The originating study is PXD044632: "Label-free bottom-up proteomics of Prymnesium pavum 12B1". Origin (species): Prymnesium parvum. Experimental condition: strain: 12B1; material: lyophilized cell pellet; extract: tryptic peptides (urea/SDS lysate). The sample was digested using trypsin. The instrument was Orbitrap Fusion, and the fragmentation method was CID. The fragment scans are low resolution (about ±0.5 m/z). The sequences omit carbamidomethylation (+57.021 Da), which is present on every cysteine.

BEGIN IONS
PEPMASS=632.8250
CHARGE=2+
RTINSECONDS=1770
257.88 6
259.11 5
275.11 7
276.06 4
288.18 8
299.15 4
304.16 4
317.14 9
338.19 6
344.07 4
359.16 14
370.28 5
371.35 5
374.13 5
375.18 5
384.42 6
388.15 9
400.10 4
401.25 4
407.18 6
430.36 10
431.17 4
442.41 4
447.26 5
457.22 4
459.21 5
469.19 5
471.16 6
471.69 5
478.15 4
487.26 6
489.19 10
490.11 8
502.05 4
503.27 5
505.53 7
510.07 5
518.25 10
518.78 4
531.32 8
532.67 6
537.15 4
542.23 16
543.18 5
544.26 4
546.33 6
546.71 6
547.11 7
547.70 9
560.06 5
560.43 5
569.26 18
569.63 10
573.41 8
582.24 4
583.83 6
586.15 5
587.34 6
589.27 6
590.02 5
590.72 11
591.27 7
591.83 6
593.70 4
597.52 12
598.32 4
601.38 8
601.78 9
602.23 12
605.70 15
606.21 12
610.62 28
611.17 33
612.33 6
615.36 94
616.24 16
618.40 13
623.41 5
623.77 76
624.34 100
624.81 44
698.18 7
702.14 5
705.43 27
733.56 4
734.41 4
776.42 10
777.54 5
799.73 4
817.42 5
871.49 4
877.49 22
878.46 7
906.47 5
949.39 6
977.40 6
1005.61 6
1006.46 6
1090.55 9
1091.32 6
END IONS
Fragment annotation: y2 +IR (288.18), y3 +A (359.16), y4 +A (430.36), y5 +T (531.32), y6 +S (618.40), y7 +S (705.43), y8 +A (776.42), y9 +T (877.49), y11 2+ +SA (518.25), y13 2+ +SA (597.52), b4 (317.14), b5 +A (388.15), b6 +T (489.19), b11 (906.47), b12 +A (977.40), b13 +I (1090.55), y6-NH3 (601.38), b4-H2O (299.15), b5-H2O (370.28), b6-H2O (471.16), b7-H2O (542.23), b10-H2O (817.42), prec-H2O 2+ (623.77), b7-H2O 13C (543.18), y8 13C (777.54)
Proposed peptide: ASASATASSTAAIR (confidence 0.99)
Mods: none; Elemental formula: C50H89N17O21; Calculated mass: 1263.6419 Da; Bonds covered: 12 of 13; Source protein: UDENN domain-containing protein (AB1Y20_005814, A0AB34J2P7); Protein's organism: Prymnesium parvum; Measured neutral mass: 1263.635 Da